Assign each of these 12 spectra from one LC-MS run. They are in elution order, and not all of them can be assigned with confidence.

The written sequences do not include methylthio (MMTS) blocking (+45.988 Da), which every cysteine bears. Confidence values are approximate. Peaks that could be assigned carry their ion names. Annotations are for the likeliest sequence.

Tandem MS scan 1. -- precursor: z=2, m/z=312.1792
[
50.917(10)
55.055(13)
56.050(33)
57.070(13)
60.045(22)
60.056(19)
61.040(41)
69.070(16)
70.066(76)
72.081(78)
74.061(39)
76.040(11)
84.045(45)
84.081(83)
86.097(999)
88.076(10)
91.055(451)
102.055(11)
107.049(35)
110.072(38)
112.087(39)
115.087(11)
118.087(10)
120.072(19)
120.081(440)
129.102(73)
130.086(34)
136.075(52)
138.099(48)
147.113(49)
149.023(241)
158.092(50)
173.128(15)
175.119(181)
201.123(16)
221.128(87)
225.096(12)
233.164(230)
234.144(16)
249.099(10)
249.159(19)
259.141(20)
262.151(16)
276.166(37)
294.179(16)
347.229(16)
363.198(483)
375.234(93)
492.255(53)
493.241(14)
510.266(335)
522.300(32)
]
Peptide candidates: unknown

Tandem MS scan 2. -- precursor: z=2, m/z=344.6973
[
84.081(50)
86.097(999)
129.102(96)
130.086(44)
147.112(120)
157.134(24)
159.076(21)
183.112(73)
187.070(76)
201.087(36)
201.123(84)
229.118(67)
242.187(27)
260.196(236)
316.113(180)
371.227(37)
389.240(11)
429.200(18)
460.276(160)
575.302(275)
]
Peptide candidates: unidentified

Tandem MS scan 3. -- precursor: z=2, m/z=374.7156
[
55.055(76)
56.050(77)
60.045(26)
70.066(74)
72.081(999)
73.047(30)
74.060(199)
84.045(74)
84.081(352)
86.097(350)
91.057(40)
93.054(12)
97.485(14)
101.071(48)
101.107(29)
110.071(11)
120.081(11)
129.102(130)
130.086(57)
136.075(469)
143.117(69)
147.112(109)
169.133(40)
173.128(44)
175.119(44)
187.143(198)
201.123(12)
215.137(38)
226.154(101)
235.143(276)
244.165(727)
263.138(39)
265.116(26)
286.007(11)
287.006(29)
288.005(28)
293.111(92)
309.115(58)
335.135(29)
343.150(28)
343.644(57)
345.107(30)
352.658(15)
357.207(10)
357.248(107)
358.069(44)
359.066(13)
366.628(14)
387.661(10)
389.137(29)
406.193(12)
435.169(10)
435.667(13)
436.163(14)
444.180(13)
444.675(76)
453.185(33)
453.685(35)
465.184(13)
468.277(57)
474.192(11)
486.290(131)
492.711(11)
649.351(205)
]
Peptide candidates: no reliable match

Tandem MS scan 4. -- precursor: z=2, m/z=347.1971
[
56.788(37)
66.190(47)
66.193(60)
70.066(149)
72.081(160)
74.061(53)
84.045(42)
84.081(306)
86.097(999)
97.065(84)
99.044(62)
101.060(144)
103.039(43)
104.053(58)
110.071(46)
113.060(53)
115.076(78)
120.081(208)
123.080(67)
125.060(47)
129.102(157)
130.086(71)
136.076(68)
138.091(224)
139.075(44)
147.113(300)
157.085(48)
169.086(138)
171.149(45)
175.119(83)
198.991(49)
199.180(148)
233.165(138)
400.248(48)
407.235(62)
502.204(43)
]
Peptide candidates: no confident match

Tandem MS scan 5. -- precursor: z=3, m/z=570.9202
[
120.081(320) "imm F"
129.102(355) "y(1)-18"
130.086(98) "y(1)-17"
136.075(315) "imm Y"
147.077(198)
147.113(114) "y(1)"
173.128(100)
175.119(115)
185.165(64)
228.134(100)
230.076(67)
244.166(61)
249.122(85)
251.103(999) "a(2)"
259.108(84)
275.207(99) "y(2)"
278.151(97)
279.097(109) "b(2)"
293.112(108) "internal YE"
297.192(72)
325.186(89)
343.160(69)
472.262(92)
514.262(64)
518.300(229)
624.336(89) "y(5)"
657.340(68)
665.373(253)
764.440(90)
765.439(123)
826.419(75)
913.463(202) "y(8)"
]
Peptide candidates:
#1 DYEFDQSTTSFDKK | 90%
Calculated mass: 1709.7421 Da
Backbone bonds with an ion: 5 of 13
Taxon: Saccharomyces cerevisiae

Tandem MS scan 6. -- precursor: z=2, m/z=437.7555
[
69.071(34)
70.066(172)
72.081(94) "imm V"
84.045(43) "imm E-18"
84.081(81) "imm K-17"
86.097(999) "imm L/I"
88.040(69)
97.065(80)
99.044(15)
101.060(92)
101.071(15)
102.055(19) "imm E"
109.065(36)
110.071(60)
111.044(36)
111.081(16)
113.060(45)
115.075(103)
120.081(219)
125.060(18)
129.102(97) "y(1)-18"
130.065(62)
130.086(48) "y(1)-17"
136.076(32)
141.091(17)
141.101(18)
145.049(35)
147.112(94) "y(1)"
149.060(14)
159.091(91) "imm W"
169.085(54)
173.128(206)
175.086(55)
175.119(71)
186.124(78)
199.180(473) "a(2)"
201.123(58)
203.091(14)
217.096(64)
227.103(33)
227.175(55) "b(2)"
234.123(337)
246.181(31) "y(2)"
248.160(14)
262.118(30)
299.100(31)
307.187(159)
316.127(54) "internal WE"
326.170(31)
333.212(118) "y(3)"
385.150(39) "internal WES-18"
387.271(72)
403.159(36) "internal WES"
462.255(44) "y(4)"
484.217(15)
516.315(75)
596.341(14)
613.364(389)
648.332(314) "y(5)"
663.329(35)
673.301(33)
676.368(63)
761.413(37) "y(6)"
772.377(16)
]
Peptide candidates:
#1 LIWESVK | 95%
Calculated mass: 873.4960 Da
Backbone bonds with an ion: 6 of 6
Taxon: Saccharomyces cerevisiae

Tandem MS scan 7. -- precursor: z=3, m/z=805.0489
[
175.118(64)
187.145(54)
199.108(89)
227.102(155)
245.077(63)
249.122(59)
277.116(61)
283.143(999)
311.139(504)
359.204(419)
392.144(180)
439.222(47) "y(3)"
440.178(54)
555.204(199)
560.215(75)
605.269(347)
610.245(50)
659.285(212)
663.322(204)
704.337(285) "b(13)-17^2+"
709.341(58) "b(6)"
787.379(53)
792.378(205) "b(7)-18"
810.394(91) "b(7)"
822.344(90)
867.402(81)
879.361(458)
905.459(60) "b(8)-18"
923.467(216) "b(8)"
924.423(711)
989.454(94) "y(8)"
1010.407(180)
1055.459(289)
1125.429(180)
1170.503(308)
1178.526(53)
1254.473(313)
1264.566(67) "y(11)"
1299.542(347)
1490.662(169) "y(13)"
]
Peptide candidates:
#1 HGTLNWTLPESSTTNTAYYEK | 90%
Calculated mass: 2412.1234 Da
Backbone bonds with an ion: 6 of 20
Taxon: Saccharomyces cerevisiae

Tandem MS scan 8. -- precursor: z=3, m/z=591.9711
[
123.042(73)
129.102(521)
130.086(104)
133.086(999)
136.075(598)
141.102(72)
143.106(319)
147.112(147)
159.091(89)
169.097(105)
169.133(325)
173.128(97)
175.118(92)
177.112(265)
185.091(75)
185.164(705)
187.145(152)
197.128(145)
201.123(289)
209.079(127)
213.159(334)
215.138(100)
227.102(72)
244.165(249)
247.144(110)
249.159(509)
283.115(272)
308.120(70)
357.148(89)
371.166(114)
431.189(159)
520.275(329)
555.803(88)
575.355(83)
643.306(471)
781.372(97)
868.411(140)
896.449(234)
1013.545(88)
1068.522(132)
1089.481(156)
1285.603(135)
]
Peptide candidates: unassigned

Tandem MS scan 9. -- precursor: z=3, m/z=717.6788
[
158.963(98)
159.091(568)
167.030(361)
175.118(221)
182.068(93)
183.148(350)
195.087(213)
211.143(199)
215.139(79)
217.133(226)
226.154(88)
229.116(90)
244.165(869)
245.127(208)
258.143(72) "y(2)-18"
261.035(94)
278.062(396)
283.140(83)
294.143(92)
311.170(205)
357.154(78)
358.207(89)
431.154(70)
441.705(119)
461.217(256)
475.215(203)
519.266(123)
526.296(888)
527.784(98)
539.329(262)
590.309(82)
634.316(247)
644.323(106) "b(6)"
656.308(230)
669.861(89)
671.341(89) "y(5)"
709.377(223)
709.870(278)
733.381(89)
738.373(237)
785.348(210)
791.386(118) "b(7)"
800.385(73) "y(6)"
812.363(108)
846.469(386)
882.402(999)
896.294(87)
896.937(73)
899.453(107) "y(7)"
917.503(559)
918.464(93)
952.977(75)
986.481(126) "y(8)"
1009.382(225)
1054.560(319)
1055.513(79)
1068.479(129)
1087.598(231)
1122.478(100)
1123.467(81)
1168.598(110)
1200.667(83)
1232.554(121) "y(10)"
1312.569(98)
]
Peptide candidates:
#1 SAKEEVFKDMSVETFFEK | 85%
Calculated mass: 2150.0242 Da
Backbone bonds with an ion: 7 of 17
Taxon: Saccharomyces cerevisiae

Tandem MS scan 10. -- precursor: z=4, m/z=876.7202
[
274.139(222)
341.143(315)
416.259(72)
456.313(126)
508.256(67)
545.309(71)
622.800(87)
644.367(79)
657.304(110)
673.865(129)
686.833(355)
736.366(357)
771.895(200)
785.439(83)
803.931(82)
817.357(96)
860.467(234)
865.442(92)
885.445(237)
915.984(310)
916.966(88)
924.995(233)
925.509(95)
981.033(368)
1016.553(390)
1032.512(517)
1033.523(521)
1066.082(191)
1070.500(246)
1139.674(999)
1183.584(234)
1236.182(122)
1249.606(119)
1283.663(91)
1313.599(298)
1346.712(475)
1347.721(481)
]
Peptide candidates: no confident match

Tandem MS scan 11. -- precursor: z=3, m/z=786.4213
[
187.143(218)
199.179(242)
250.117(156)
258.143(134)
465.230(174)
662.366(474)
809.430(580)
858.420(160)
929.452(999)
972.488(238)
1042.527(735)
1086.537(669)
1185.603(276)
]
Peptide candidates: unidentified

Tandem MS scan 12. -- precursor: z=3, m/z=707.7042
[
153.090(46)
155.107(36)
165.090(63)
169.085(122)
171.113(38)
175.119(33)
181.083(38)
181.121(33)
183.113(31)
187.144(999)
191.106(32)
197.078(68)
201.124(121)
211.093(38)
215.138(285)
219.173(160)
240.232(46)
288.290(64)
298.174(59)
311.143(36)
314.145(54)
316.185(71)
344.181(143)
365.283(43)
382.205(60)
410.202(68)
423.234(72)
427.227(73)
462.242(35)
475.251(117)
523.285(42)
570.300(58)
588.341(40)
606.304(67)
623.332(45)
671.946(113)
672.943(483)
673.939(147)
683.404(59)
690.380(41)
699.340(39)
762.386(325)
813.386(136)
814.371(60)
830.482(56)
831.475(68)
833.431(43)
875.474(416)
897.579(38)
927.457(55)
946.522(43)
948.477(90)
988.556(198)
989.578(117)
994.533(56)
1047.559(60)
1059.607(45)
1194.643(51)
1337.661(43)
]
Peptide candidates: not identified

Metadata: Sampled organism(s): Saccharomyces cerevisiae. The sample: material: whole cell lysate, affinity pulldown eluate; medium: YPD; time: mid-exponential phase. Protein cleavage by trypsin. The instrument used was Q Exactive.